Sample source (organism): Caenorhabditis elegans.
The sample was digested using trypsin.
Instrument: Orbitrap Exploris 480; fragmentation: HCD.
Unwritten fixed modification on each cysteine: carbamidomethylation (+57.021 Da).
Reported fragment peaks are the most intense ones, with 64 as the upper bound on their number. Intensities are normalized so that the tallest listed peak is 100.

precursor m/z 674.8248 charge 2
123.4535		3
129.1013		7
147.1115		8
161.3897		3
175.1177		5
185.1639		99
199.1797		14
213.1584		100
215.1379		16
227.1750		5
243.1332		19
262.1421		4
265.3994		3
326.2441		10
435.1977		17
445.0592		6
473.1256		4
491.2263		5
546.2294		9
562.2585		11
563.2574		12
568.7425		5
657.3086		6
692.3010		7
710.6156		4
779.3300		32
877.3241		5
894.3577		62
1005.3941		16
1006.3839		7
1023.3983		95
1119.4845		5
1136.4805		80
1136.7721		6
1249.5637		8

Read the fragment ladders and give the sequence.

Precursor record: m/z 674.8248 | charge 2+ | neutral mass 1347.635 Da.

y series, C-terminal residue first, counted from water plus a proton (19.018):
y1 147.1115: +128.0937 = K
y3 435.1977: +288.0862 = perhaps C(+57.02) + Q (order unknown)
y4 563.2574: +128.0597 = Q
y5 692.3010: +129.0436 = E
y6 779.3300: +87.0290 = S
y7 894.3577: +115.0277 = D
y8 1023.3983: +129.0406 = E
y9 1136.4805: +113.0822 = L/I
y10 1249.5637: +113.0832 = L/I
Spacing between the final y ion and MH+: 99.08 = V

We read the b series from the N-terminus, starting from a proton (1.007):
b2 213.1584: +212.1511 = perhaps L/I + V (order unknown)
b3 326.2441: +113.0857 = L/I

So far the sequence reads VLLEDSEQ<288.0862>K, with masses in place of the unread parts. L = Leu or Ile.

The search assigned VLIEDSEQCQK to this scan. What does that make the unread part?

288.0862 Da is C[+57.0215]Q, whose residues add up to 288.089.
Calculated mass 1347.634 Da; observed 1347.635 Da.

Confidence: 0.99
Labelled peaks: y1-H2O (129.1013); y1 (147.1115); a2 (185.1639); int(LI-CO) (199.1797); b2 (213.1584); int(IE-CO) (215.1379); int(LI) (227.1750); int(IE) (243.1332); b3 (326.2441); y3 (435.1977); y4-NH3 (546.2294); y4 (563.2574); y9^2 (568.7425); y5 (692.3010); y6 (779.3300); y7-NH3 (877.3241); y7 (894.3577); y8-H2O (1005.3941); y8 (1023.3983); y9 (1136.4805); y10 (1249.5637)